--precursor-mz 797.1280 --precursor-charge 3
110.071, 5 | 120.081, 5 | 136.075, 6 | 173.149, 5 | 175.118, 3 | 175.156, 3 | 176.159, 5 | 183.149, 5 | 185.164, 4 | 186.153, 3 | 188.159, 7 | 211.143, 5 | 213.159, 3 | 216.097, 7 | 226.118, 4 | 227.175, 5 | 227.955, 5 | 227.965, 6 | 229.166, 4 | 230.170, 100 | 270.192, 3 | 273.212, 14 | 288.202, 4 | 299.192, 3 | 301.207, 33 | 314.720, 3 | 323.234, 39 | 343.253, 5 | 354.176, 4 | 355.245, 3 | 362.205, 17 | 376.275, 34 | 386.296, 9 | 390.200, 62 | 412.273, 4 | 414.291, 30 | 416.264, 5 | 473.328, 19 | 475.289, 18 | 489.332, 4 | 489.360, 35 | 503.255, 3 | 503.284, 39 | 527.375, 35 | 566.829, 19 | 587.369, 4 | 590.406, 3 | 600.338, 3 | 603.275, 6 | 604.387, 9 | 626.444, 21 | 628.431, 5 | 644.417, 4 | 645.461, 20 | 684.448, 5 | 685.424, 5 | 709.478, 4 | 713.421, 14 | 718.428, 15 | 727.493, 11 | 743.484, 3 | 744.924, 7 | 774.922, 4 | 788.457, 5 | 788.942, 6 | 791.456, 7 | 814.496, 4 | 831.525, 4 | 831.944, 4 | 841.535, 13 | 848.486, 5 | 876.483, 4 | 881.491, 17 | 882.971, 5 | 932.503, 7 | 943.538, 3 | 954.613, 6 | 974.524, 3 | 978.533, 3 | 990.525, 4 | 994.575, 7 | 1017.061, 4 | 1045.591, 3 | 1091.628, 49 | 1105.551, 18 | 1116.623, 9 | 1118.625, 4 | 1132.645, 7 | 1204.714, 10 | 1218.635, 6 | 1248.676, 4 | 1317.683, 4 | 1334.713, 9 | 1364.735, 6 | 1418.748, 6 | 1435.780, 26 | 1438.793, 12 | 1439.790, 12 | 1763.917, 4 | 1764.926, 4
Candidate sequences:
  [TMT6plex]-AILVTNLTSDATEADLRK[TMT6plex]	98%
PTMs: a TMT 6/10/11-plex tag on the N-terminus and a TMT 6/10/11-plex tag on K18; Formula: C98[13C]8H183N25[15N]2O34; Monoisotopic mass: 2388.3630 Da; Matched intensity: 43%; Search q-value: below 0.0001; From protein: DNA-binding protein modulo (mod, P13469); Taxon: Drosophila melanogaster
Ions assigned: 230.170 = tag ion, 273.212 = a1, 301.207 = b1, 314.720 = y3-NH3^2+, 323.234 = y3^2+, 376.275 = y1, 386.296 = a2, 414.291 = b2, 416.264 = y5^2+, 527.375 = b3, 566.829 = y8^2+, 626.444 = b4, 628.431 = y3-NH3, 645.461 = y3, 709.478 = b5-H2O, 727.493 = b5, 774.922 = y12^2+, 791.456 = precursor-NH3^3+, 814.496 = y5-NH3, 831.525 = y5, 831.944 = y13^2+, 841.535 = b6, 943.538 = y6-NH3, 954.613 = b7, 1132.645 = y8, 1317.683 = y10-NH3, 1334.713 = y10, 1418.748 = y11-NH3, 1763.917 = y14, 1764.926 = y14 13C

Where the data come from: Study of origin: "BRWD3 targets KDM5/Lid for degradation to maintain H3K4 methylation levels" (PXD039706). The sample was prepared from Drosophila melanogaster. The protein sample was treated with trypsin for digestion. Mass spectrometer Orbitrap Fusion, fragmentation HCD.